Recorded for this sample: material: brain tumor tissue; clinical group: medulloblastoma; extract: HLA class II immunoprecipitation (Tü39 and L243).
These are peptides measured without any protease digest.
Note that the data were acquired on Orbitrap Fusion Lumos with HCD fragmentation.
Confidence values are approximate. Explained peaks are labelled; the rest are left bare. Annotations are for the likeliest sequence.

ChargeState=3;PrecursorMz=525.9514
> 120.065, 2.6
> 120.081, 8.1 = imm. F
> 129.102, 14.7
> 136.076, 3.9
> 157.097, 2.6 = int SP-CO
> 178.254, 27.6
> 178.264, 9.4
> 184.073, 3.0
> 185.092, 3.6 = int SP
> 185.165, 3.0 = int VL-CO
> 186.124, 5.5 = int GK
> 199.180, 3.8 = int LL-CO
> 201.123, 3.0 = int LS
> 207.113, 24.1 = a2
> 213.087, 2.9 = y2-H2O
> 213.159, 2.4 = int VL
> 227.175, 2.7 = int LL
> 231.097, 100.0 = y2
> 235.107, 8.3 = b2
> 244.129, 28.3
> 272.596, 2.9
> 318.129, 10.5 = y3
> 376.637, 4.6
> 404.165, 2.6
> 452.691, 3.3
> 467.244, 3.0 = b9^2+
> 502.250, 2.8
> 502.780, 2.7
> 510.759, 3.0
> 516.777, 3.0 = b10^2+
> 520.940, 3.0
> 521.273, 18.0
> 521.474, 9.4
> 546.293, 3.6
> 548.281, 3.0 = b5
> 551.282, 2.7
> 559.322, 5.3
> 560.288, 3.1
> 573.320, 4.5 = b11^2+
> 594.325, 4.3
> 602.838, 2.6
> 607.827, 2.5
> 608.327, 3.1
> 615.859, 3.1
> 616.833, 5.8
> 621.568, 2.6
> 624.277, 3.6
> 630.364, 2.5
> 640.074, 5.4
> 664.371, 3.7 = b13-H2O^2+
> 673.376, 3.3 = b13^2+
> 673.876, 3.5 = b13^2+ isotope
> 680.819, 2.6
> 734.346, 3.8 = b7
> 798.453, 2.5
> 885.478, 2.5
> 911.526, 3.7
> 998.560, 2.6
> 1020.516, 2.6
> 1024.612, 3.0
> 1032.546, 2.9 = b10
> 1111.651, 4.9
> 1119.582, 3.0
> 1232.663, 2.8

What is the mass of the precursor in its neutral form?
1574.832 Da = 3 × (m/z − 1.00728).

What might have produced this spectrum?
* SFGKQGEKAVLLSPD (99%)

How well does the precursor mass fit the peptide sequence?
The expected m/z is 525.9508, making the error +1.2 ppm.